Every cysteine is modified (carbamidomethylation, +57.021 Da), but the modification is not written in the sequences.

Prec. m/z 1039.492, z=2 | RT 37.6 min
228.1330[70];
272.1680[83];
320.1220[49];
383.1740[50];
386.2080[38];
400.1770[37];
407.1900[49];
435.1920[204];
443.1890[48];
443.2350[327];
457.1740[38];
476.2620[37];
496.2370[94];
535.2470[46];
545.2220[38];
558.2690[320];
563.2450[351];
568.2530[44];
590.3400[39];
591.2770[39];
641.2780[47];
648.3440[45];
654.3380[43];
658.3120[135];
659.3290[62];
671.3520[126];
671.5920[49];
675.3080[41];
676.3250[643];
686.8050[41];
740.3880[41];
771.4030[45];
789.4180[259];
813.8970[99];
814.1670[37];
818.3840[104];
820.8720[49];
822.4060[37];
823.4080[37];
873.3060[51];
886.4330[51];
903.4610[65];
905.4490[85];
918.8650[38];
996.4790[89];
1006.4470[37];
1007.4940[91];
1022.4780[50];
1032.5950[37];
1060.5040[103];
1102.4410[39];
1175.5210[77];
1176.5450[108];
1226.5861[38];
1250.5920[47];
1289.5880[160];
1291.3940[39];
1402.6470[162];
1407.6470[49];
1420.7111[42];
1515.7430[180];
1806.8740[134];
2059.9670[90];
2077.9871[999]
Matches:
* EAAYQIINDELM[Oxidation]LDGNPR [0.99]
Elemental formula: C88H140N24O32S
Calculated mass: 2076.9786 Da
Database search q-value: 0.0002
Observed mass: 2076.969 Da
Identified fragments:
  228.1330 internal IN
  272.1680 y2+
  386.2080 y3+
  407.1900 a4+
  435.1920 b4+
  443.2350 y4+
  535.2470 a5+
  558.2690 y5+
  563.2450 b5+
  658.3120 b6-H2O+
  671.3520 y6+
  676.3250 b6+
  771.4030 b7-H2O+
  789.4180 b7+
  813.8970 y14-NH3++
  818.3840 y7+
  822.4060 y14++
  886.4330 b8-NH3+
  903.4610 b8+
  1007.4940 parent-CH4SO++
  1060.5040 y9+
  1175.5210 y10+
  1289.5880 y11+
  1402.6470 y12+
  1407.6470 b12+
  1515.7430 y13+
  1806.8740 y15+
  2077.9871 parent+

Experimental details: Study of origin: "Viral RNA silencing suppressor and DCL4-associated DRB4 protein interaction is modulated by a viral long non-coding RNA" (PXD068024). The sample was sourced from Nicotiana benthamiana. Sample details: material: leaf; treatment: TurboID-EYFP-p14 (bait); extract: streptavidin enrichment of biotinylated proteins; dose: 200 µM biotin; time: 40 h post-infiltration plus 6 h biotin; method: timsTOF Pro 2, DDA. Protein cleavage by trypsin.